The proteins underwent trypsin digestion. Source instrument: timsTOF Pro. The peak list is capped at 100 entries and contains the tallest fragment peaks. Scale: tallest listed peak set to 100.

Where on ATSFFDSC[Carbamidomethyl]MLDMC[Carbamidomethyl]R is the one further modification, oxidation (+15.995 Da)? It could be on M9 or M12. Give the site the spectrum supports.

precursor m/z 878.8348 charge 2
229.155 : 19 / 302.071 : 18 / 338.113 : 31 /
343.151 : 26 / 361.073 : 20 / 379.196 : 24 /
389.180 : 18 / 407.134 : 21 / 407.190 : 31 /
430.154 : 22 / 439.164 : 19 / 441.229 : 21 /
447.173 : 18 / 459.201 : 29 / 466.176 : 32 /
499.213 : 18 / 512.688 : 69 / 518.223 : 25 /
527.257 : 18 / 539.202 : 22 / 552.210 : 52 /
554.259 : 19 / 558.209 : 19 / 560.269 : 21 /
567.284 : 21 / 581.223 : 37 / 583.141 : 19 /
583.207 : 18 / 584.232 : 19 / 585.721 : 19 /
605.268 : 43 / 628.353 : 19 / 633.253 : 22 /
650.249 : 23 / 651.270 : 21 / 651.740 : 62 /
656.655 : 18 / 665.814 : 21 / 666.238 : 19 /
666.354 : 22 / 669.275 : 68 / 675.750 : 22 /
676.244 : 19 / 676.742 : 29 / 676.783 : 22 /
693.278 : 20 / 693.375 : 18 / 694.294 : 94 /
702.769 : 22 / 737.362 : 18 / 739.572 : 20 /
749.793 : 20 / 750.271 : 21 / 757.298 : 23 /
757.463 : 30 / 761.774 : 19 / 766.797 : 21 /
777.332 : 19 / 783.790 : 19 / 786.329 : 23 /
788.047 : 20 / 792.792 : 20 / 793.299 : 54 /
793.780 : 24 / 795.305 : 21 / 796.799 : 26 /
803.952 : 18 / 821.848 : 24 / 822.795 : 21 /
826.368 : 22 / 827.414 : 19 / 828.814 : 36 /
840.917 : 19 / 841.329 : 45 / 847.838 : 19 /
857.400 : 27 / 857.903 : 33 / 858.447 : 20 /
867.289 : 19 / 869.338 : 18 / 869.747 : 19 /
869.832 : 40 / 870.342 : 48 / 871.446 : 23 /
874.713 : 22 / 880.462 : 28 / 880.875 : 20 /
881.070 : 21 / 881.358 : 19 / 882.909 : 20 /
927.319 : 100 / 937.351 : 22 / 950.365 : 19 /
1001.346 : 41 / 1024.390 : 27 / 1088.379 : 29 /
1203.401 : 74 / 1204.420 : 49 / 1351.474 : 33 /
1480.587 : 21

Modification at M9 explains y4 at 581.223 and y5 at 694.294; modification at M12 does not. The peptide is ATSFFDSC[Carbamidomethyl]M[Oxidation]LDMC[Carbamidomethyl]R, with the modification on M9.

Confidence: high, 95%
Peak annotations:
y4: 581.223
y5: 694.294
y6: 841.329
y7: 1001.346
y8: 1088.379
y9: 1203.401
y10++: 675.750
y12++: 792.792
b4: 407.190
b5: 554.259
b6: 669.275
y6-CH4SO: 777.332
y8-CH4SO: 1024.390
y12-H2O++: 783.790
b4-H2O: 389.180
b6-H2O: 651.270
a4: 379.196
parent-H2O++: 869.832
parent-NH3++: 870.342